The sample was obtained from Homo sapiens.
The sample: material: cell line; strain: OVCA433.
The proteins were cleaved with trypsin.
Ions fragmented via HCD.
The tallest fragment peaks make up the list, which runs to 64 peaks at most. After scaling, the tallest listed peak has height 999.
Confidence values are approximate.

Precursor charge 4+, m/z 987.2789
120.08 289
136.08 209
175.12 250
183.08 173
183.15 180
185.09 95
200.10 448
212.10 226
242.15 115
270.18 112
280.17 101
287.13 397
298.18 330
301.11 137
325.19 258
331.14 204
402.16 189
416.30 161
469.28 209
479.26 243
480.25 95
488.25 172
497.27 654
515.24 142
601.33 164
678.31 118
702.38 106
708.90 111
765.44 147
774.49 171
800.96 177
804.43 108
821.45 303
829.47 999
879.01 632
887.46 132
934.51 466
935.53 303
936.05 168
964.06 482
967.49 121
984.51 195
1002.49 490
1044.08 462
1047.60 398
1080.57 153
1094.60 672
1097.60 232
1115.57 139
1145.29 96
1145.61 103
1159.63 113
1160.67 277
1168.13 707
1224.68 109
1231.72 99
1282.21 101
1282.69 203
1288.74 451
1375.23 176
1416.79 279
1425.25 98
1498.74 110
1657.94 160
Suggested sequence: AQSPIPNLYLTGQDIFTC[Carbamidomethyl]GLVGALQGALLC[Carbamidomethyl]SSAILKR
Match confidence: very strong, 99%
Runners-up: none
Mods: carbamidomethylation on C18 and carbamidomethylation on C30
Chemical formula: C175H289N47O52S2
Mass error: +0.2 ppm
From protein: All-trans-retinol 13,14-reductase (RETSAT, Q6NUM9)
Residues: 554-590
Species: Homo sapiens
Precursor neutral mass: 3945.086 Da
Residues whose order the peaks leave open: A1-Q2, P4-I5, P6-L8, T11-D14, G19-L20, S31-I34, L35-K36
Peaks accounted for: 175.12 [y1] | 416.30 [y3] | 774.49 [y7] | 934.51 [y8] | 1047.60 [y9] | 1160.67 [y10] | 1231.72 [y11] | 1288.74 [y12] | 1416.79 [y13] | 708.90 [y13²⁺] | 765.44 [y14²⁺] | 800.96 [y15²⁺] | 1657.94 [y16] | 829.47 [y16²⁺] | 879.01 [y17²⁺] | 964.06 [y19²⁺] | 1044.08 [y20²⁺] | 1094.60 [y21²⁺] | 1168.13 [y22²⁺] | 1224.68 [y23²⁺] | 1425.25 [y27²⁺] | 200.10 [b2] | 287.13 [b3] | 497.27 [b5] | 821.45 [b8] | 984.51 [b9] | 1097.60 [b10] | 1498.74 [b14] | 183.08 [b2-NH3] | 479.26 [b5-H2O] | 804.43 [b8-NH3] | 967.49 [b9-NH3] | 1080.57 [b10-NH3] | 469.28 [a5] | 185.09 [int. SP] | 212.10 [int. PN] | 242.15 [int. LQ] | 270.18 [int. GLV] | 280.17 [int. SPI-H2O] | 298.18 [int. SPI] | 301.11 [int. GQD] | 325.19 [int. IPN] | 331.14 [int. C[Carbamidomethyl]GL] | 402.16 [int. TGQD] | 488.25 [int. PNLY] | 601.33 [int. PNLYL] | 702.38 [int. PNLYLT] | 120.08 [imm F] | 136.08 [imm Y]